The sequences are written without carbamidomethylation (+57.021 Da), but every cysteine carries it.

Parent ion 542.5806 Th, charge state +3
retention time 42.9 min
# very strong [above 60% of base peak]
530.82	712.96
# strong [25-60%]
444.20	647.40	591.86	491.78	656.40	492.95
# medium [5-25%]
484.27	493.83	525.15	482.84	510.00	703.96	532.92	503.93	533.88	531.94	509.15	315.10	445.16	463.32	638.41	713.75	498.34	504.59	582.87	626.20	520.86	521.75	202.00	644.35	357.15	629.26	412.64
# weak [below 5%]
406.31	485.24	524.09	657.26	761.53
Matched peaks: y7 2+ 412.64, y8 2+ +T 463.32, y9 2+ +G 491.78, y11 2+ +TV 591.86, y12 2+ +E 656.40, y13 2+ +L 712.96, y14 3+ +S 504.59, b2 +NS 202.00, b3 +L 315.10, b4 +E 444.20, b6 +TV 644.35, y6-H3PO4 629.26, y9-H2O 2+ 482.84, y12-H2O 2+ 647.40, y13-H2O 2+ 703.96, b6-H2O 626.20, parent-H3PO4 3+ 510.00
Suggested sequence: NSLETVGTPDS(+79.97)GRGR
Match confidence: 75%
Alternatives: NSLETVGT(+79.97)PDSGRGR 20%
Protein: Synaptotagmin-7 (Syt7, Q9R0N7) | Taxon: Mus musculus

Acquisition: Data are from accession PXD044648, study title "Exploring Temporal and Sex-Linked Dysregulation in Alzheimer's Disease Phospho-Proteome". The sample was taken from Mus musculus. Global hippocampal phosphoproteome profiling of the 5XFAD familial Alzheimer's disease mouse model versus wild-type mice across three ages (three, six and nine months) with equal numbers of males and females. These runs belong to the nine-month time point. Sample conditions: material: hippocampus; time: 9 months of age; extract: TiO2-enriched phosphopeptides. enzyme=trypsin. Which instrument and fragmentation? LTQ Orbitrap Elite and CID. Expect fragment mass errors of up to 0.5 m/z.